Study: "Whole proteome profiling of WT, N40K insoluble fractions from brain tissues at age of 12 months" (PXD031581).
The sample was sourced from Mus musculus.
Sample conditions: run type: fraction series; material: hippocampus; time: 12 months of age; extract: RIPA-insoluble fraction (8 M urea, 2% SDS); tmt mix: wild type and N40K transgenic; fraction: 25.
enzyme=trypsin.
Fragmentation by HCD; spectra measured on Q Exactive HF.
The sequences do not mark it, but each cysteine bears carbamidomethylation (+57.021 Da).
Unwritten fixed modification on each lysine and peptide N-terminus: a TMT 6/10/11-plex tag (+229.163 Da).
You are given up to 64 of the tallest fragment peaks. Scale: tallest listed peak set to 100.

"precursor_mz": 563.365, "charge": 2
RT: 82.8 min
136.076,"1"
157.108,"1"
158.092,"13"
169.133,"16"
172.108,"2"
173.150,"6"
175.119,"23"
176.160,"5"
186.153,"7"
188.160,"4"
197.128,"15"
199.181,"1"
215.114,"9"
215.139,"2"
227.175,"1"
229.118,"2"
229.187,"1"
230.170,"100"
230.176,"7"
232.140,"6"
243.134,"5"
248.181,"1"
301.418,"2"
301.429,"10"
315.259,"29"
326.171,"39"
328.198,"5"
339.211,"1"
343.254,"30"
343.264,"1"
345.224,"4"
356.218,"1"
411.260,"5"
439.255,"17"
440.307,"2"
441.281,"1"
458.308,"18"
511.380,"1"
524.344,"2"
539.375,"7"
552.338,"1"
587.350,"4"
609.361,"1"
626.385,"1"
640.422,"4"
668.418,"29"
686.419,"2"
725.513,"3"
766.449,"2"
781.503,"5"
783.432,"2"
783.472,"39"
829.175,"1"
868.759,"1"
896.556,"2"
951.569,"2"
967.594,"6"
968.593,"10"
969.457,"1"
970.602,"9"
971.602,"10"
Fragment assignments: y1-H2O = 157.108, y1-NH3 = 158.092, PV-CO internal = 169.133, y1 = 175.119, PV internal = 197.128, IL-CO internal = 199.181, y2-NH3 = 215.114, EI-CO internal = 215.139, IL internal = 227.175, VE internal = 229.118, whole tag = 230.170, y2 = 232.140, EI internal = 243.134, a1 = 315.259, PVE internal = 326.171, y3-NH3 = 328.198, b1 = 343.254, y3 = 345.224, EIL internal = 356.218, PVEI internal = 439.255, b2 = 440.307, y4-NH3 = 441.281, y4 = 458.308, a3 = 511.380, b3 = 539.375, PVEIL internal = 552.338, y5 = 587.350, PVEILG internal = 609.361, a4 = 640.422, b4 = 668.418, y6 = 686.419, y7-NH3 = 766.449, b5 = 781.503, y7 = 783.472
Candidate: LPVEILGR
P(correct): 0.99
Modifications: only the fixed ones
Formula: C49[13C]4H93N12[15N]O13
Share of listed intensity explained: 81%
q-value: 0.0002
Stretches of unproven order: none